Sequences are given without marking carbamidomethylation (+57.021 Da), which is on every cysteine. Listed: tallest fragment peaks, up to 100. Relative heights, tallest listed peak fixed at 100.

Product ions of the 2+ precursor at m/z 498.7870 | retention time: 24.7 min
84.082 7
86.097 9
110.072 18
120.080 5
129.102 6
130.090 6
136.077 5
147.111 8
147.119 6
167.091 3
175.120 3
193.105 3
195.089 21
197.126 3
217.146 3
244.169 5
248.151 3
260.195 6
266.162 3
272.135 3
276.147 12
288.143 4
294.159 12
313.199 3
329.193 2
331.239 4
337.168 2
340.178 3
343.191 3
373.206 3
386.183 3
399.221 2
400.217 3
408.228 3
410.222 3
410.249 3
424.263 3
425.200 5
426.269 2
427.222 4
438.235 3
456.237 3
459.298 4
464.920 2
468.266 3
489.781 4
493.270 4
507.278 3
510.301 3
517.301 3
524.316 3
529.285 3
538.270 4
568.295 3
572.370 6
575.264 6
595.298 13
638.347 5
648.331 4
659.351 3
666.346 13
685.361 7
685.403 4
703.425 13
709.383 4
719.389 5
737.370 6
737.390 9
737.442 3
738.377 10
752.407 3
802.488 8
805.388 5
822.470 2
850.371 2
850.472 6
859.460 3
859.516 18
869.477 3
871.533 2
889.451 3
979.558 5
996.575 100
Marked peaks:
147.111: y1
260.195: y2
331.239: y3
459.298: y5
572.370: y6
703.425: y7
802.488: y8
859.516: y9
195.089: b2
294.159: b3
425.200: b4
538.270: b5
595.298: b6
666.346: b7
737.370: b8
850.472: b9
129.102: y1-H2O
276.147: b3-H2O
648.331: b7-H2O
167.091: a2
266.162: a3
638.347: a7
709.383: a8
822.470: a9
489.781: precursor-H2O++
996.575: precursor
84.082: immonium K-NH3
86.097: immonium L/I
110.072: immonium H
Putative peptide: HGVMLGAALK (prob. 0.99)
Mass error: +0.8 ppm
Matched intensity: 62%
Backbone bonds with an ion: 9 of 9
Taxon: Schistosoma haematobium
Observed mass: 995.559 Da

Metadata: Biological source: Schistosoma haematobium. First in-depth proteomic characterisation of Schistosoma haematobium extracts that interact with the host: adult excretory/secretory products, adult tegument, egg excretory/secretory products and soluble egg antigens. Adult ES, tegument and egg ES were fractionated by OFFGEL electrophoresis into 24 fractions per replicate, while soluble egg antigen samples were digested in solution; numbers of replicates differ between extracts. The sample: run type: fraction series; strain: Egyptian strain; extract: OFFGEL fraction, trypsin digest; fraction: 22. The peptides come from proteins digested with trypsin. Mass spectrometer used: TripleTOF 5600.